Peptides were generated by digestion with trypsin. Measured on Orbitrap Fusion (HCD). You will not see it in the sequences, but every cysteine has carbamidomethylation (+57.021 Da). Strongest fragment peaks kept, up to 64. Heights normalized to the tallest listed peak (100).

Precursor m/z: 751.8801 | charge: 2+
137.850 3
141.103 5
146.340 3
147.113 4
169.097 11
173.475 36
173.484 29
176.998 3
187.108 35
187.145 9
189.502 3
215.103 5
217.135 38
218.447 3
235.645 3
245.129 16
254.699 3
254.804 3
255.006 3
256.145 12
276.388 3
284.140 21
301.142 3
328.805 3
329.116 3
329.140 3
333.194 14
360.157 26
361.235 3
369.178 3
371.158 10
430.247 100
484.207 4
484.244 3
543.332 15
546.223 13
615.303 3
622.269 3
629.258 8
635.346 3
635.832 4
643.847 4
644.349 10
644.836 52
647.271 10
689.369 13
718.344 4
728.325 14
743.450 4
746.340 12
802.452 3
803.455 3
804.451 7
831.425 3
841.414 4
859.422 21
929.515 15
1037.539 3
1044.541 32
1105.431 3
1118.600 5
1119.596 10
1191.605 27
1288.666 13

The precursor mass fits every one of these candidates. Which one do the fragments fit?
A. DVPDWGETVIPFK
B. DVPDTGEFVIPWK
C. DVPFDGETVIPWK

Option C, DVPFDGETVIPWK. b and y ions with a match: 5 for A, 8 for B and 11 for C.

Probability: 99%
Identified fragments: {"y1": 147.113, "a2": 187.108, "b2": 215.103, "int. PF-28": 217.135, "int. PF": 245.129, "int. PW-28": 256.145, "int. PW": 284.140, "y2": 333.194, "int. PFD": 360.157, "y3": 430.247, "y4": 543.332, "int. PFDGE": 546.223, "y11-18^2+": 635.832, "y11^2+": 644.836, "int. PFDGET": 647.271, "y6": 743.450, "y8": 929.515, "y9": 1044.541, "y10": 1191.605, "y11": 1288.666}